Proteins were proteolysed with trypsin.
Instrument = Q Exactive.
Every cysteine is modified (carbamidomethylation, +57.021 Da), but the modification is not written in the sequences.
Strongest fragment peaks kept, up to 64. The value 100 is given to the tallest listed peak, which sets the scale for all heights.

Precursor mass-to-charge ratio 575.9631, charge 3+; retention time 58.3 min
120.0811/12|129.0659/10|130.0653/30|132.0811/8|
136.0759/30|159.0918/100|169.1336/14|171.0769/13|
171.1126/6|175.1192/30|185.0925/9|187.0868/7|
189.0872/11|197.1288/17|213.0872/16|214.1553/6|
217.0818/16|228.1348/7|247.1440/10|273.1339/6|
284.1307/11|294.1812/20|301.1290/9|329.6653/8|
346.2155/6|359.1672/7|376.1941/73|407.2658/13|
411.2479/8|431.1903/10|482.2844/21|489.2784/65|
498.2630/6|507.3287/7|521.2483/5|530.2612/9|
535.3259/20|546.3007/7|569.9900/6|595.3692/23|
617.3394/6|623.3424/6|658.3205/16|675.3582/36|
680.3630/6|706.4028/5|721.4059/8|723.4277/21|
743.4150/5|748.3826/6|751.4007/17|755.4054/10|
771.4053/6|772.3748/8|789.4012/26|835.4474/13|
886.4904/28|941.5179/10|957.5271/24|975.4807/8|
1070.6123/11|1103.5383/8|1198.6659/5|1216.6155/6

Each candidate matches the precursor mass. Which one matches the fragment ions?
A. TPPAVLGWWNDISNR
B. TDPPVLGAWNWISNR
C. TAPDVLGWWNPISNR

B fits best.

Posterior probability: 0.99
Fragment ions: 159.0918 = imm(W); 376.1941 = y3; 489.2784 = y4; 675.3582 = y5; 175.1192 = y1; 789.4012 = y6; 294.1812 = int(PPV); 535.3259 = int(PPVLGA); 751.4007 = b8; 197.1288 = int(PV); 213.0872 = int(DP); 217.0818 = b2; 169.1336 = int(PV-CO); 407.2658 = int(PPVL); 189.0872 = a2; 129.0659 = int(GA); 755.4054 = y13++; 301.1290 = int(WN); 185.0925 = int(DP-CO); 329.6653 = y5-NH3++; 975.4807 = y7; 772.3748 = y6-NH3; 1103.5383 = y9; 359.1672 = y3-NH3; 623.3424 = b6; 680.3630 = b7; 1216.6155 = y10; 171.1126 = int(LG); 273.1339 = int(WN-CO)